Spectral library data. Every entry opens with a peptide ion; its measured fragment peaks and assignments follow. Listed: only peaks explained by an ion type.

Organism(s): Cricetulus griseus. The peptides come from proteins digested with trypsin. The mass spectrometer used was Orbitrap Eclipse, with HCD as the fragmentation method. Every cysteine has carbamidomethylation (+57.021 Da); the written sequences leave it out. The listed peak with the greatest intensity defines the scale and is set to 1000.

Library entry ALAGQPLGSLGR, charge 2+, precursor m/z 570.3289
157.133   354 <a2>
175.118   159 <y1>
185.128   343 <b2>
232.140   51 <y2>
256.165   73 <b3>
257.125   115 <internal AGQ>
313.186   43 <b4>
350.212   120 <y7²⁺>
414.240   36 <y8²⁺>
424.213   38 <b5-NH3>
432.253   65 <y4>
489.274   100 <y5>
561.318   41 <prec-H2O²⁺>
681.395   36 <y7-H2O>
699.412   1000 <y7>
827.474   41 <y8>
884.487   255 <y9>
955.536   230 <y10>
Conf.: 99%

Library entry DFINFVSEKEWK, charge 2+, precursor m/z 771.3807
235.106   904 <a2>
263.102   1000 <b2>
333.191   302 <y2>
376.184   283 <b3>
444.232   166 <y3-H2O>
462.232   222 <y3>
490.236   172 <b4>
590.330   233 <y4>
637.298   322 <b5>
762.875   213 <prec-NH3²⁺>
763.384   297 <prec-NH3²⁺ isotope>
806.396   705 <y6>
905.459   824 <y7>
1052.534   490 <y8>
1149.569   170 <y9-NH3>
1166.578   730 <y9>
Conf.: 99%

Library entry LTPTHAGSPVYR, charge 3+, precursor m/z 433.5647
136.075   1000 <immonium Y>
175.118   301 <y1>
187.144   537 <a2>
215.139   292 <b2>
267.656   74 <y4²⁺>
338.185   63 <y2>
362.189   67 <y10³⁺>
395.874   402 <y11³⁺>
443.729   700 <y8²⁺>
494.252   245 <y9²⁺>
534.298   137 <y4>
542.781   388 <y10²⁺>
593.312   168 <y11²⁺>
660.343   80 <b7-H2O>
678.353   384 <b7>
747.373   73 <b8-H2O>
749.393   564 <y7>
886.464   105 <y8>
Conf.: 99%